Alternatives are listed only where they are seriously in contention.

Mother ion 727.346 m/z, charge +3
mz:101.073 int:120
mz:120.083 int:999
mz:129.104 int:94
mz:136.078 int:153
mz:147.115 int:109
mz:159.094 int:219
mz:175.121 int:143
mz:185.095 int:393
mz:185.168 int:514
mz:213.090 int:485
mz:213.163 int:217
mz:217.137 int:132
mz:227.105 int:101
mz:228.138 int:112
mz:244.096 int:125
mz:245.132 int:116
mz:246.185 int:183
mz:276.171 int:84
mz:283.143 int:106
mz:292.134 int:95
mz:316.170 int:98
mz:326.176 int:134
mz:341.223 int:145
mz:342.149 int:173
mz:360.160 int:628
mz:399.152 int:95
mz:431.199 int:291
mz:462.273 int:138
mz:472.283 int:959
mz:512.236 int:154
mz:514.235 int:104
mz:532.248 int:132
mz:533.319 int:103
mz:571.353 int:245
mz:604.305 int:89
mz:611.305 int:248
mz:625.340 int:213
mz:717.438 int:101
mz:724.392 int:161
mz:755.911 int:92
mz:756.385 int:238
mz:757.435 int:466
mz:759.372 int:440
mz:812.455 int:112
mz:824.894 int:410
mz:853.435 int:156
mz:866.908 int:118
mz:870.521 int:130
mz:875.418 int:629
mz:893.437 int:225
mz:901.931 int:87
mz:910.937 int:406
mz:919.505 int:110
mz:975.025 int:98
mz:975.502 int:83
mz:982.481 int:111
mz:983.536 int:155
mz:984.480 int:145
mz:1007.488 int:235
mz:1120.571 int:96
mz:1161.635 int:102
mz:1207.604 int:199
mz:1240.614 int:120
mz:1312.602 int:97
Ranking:
#1 DPFATMGN[-17.0265]GVSLNHMYSVTR - leaning, 70%
#2 other - doubtful, 30%
Fragment annotation:
imm(F)	120.083
imm(Y)	136.078
y1	175.121
a2	185.095
b2	213.090
int PF-CO	217.137
int LN	228.138
int PF	245.132
y2	276.171
int PFA	316.170
b3-H2O	342.149
b3	360.160
b4	431.199
y4	462.273
b5-H2O	514.235
b5	532.248
y10^2+	604.305
y5	625.340
y6	756.385
y14^2+	759.372
y15^2+	824.894
y16-NH3^2+	866.908
y16^2+	875.418
y7	893.437
y17-H2O^2+	901.931
y17^2+	910.937
y18^2+	984.480
y8	1007.488
y9	1120.571
y10	1207.604

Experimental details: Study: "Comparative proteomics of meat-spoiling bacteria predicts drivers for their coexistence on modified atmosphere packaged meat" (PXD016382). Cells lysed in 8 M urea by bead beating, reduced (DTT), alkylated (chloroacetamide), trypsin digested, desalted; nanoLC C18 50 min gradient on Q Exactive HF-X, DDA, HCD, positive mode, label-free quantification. Sample details: material: bacterial cells; medium: meat simulation medium; time: exponential growth phase. Digestion protease: trypsin. Instrument used: Q Exactive HF-X. Fragmentation used: HCD.